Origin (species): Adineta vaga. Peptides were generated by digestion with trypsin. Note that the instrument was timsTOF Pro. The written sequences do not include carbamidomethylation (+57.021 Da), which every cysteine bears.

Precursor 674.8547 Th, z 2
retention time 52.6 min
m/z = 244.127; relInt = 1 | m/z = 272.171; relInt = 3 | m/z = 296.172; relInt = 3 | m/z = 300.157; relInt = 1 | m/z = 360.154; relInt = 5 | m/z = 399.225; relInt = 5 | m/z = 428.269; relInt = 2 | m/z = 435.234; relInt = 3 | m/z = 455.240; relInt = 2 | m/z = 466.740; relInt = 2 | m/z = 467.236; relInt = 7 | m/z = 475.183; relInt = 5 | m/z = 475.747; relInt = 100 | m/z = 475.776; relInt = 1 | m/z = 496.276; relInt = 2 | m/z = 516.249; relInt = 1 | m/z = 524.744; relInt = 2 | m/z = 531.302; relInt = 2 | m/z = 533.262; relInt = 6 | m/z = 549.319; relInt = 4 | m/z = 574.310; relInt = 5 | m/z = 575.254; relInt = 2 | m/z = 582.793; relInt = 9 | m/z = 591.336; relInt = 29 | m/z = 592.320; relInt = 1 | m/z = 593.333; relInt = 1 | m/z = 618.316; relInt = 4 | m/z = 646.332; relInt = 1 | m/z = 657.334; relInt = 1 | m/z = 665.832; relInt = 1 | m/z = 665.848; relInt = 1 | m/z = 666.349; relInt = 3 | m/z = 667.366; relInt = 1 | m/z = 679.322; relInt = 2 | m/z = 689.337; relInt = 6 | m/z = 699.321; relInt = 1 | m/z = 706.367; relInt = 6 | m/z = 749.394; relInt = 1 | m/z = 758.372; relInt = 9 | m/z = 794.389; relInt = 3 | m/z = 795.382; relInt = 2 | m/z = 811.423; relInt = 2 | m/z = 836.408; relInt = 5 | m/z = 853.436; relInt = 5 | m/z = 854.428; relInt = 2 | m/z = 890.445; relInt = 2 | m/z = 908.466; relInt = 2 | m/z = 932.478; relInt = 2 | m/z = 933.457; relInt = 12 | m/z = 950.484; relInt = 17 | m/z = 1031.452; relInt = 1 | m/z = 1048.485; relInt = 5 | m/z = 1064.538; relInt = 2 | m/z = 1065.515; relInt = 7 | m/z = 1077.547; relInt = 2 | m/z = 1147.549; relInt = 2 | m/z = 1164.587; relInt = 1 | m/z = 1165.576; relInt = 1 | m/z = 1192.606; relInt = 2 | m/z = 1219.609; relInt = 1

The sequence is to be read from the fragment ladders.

The precursor ion (m/z 674.8547, charge 2+) has a neutral mass of 1347.695 Da.

y series, read from the C-terminus, beginning at water plus a proton (19.018):
y2 272.171: +253.153 = a gap (could be P + R, in either order)
y3 428.269: +156.098 = R
y4 591.336: +163.067 = Y
y5 706.367: +115.031 = D
y6 853.436: +147.069 = F
y7 950.484: +97.048 = P
y8 1065.515: +115.031 = D
y9 1164.587: +99.072 = V
Step from the final y ion to the whole peptide (MH+): 184.12 = a gap (could be A + L/I, in either order)

Starting from a proton (1.007), the b series reads from the N-terminus:
b(n) 399.225: +398.218 = a gap of unknown composition
b(n) 496.276: +97.051 = P
b(n) 758.372: +262.096 = a gap (could be D + F, or M + M, in either order)
b(n) 1077.547: +319.175 = a gap (could be R + Y, in either order)
How far from the last b ion to MH+ minus water? 253.14 = a gap (could be P + R, in either order)

Reading, N- to C-terminus: [gap 184.12]VDPFDYR[gap 253.153] (unresolved stretches are given as masses).

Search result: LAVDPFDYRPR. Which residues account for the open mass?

184.12 Da is LA, whose residues add up to 184.121.
253.153 Da is PR, whose residues add up to 253.154.
Its calculated mass is 1347.694 Da, and the precursor gives 1347.695.

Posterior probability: 0.99
Marked peaks:
| m/z | ion |
|---|---|
| 475.747 | y7(2+) |
| 591.336 | y4 |
| 950.484 | y7 |
| 933.457 | y7-NH3 |
| 582.793 | y9(2+) |
| 758.372 | b7 |
| 467.236 | y7-NH3(2+) |
| 1065.515 | y8 |
| 533.262 | y8(2+) |
| 689.337 | y5-NH3 |
| 706.367 | y5 |
| 574.310 | y4-NH3 |
| 475.183 | DPFD internal |
| 399.225 | b4 |
| 836.408 | y6-NH3 |
| 1048.485 | y8-NH3 |
| 360.154 | DPF internal |
| 853.436 | y6 |
| 618.316 | y10(2+) |
| 666.349 | precursor-NH3(2+) |
| 272.171 | y2 |
| 679.322 | PFDYR internal |
| 524.744 | y8-NH3(2+) |
| 466.740 | y7-H2O(2+) |
| 1077.547 | b9 |
| 496.276 | b5 |
| 932.478 | y7-H2O |
| 428.269 | y3 |
| 1147.549 | y9-NH3 |
| 1164.587 | y9 |
| 665.848 | precursor-H2O(2+) |